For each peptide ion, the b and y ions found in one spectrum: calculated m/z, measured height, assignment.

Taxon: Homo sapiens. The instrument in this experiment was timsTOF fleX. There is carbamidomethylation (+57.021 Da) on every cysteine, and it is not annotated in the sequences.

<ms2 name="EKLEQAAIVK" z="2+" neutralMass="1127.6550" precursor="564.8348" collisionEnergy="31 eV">
<mzs>999.6197 982.5568 883.4883 871.5247 758.4407</mzs>
<intensities>100 22 73 18 63</intensities>
<ion>"y9" "b9" "b8" "y8" "y7"</ion>
</ms2>

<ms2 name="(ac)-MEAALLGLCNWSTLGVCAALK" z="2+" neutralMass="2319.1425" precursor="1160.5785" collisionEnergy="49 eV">
<mzs>1019.5554 1001.4794 932.5234 841.4488 831.4757</mzs>
<intensities>80 100 20 19 19</intensities>
<ion>"y10" "b9" "y9" "b8" "y8"</ion>
</ms2>

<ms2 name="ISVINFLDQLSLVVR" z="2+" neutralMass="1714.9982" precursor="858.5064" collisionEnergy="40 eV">
<mzs>1303.7368 1189.6940 1143.6409 1042.6255 929.5414 902.4982 814.5145</mzs>
<intensities>79 68 100 85 85 62 23</intensities>
<ion>"y11" "y10" "b10" "y9" "y8" "b8" "y7"</ion>
</ms2>

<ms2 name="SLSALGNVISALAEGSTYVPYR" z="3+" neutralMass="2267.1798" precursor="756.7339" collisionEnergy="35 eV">
<mzs>1142.5476 1126.6466 1071.5105 1013.5626 942.4680 885.4465 855.4935 813.4303 798.4145</mzs>
<intensities>73 41 77 100 85 27 70 66 15</intensities>
<ion>"y10" "b12" "y9" "b11" "y8" "y7" "b9" "y15²⁺" "y6"</ion>
</ms2>

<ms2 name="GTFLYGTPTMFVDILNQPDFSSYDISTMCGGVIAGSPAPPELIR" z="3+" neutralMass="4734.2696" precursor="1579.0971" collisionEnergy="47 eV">
<mzs>1107.6157 1036.5786 979.5571 938.4618 913.4686 892.5251</mzs>
<intensities>69 46 44 41 100 85</intensities>
<ion>"y11" "y10" "y9" "b9" "y18²⁺" "y8"</ion>
</ms2>

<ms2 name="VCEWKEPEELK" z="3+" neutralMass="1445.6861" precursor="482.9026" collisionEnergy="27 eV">
<mzs>1187.5942 1058.5516 929.4186 872.4724 594.2555 389.1489 260.1064</mzs>
<intensities>23 29 27 23 43 27 100</intensities>
<ion>"y9" "y8" "b7" "y7" "b9²⁺" "b3" "b2"</ion>
</ms2>